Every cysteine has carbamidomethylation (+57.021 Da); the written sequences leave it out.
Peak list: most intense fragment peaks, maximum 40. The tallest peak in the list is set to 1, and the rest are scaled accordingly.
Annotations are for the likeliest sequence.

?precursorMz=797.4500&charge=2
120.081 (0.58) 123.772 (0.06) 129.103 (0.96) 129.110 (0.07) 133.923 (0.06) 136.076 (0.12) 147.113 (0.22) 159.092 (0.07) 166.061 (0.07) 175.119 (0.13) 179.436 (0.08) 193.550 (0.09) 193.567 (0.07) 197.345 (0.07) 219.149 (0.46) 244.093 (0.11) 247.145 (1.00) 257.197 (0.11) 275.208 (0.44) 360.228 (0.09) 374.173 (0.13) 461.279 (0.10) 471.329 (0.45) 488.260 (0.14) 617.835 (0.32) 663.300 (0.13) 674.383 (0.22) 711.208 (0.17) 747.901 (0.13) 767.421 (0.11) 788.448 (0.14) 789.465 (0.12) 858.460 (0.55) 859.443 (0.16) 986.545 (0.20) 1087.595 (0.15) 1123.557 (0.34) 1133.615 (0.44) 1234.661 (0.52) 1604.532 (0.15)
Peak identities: 147.113 (y1 +K), 275.208 (y2 +K), 471.329 (y4 +PV), 858.460 (y7 +EEE), 986.545 (y8 +K), 1133.615 (y9 +F), 1234.661 (y10 +T), 617.835 (y10^2), 674.383 (y11^2 +I), 747.901 (y12^2 +F), 247.145 (b2 +VF), 360.228 (b3 +I), 461.279 (b4 +T), 1123.557 (b9), 129.103 (y1-H2O), 257.197 (y2-H2O), 219.149 (a2), 788.448 (prec-H2O^2), 120.081 (imm F)
What it could be:
  VFITFKEEEPVKK - 99%
Mods: none | Molecular formula: C76H120N16O21 | Protein: Heterogeneous nuclear ribonucleoprotein A/B (HNRNPAB, Q99729)

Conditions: Sample organism: Homo sapiens. Fragment ions were generated by HCD.